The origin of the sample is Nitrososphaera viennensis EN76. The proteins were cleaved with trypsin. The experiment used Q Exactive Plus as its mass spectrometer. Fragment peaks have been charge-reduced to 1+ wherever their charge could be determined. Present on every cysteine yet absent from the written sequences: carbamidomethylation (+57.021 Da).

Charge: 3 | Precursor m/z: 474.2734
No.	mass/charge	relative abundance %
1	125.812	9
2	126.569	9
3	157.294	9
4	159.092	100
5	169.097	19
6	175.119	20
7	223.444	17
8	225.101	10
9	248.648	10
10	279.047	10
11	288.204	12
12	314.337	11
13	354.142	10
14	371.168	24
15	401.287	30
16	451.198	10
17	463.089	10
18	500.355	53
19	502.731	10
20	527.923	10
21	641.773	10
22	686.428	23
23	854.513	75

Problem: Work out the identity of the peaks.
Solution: 175.119 is y1 +R, 288.204 is y2 +I, 401.287 is y3 +I, 500.355 is y4 +V, 686.428 is y5 +W, 854.513 is y7 +PA, 371.168 is b3 +QNQ, 225.101 is b2-H2O, 354.142 is b3-NH3, 451.198 is b4-NH3, 169.097 is internal-PA, 159.092 is immonium W

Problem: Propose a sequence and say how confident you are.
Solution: QNQPVPAWVIIR
How sure: high, 99%

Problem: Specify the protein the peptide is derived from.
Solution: Large ribosomal subunit protein eL39 (rpl39e, A0A060HQ62), residues 19 to 30.

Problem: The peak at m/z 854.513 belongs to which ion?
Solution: m/z 854.513 = y7; the last 7 residues (PAWVIIR), charge 1+.

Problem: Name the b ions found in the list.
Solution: b3.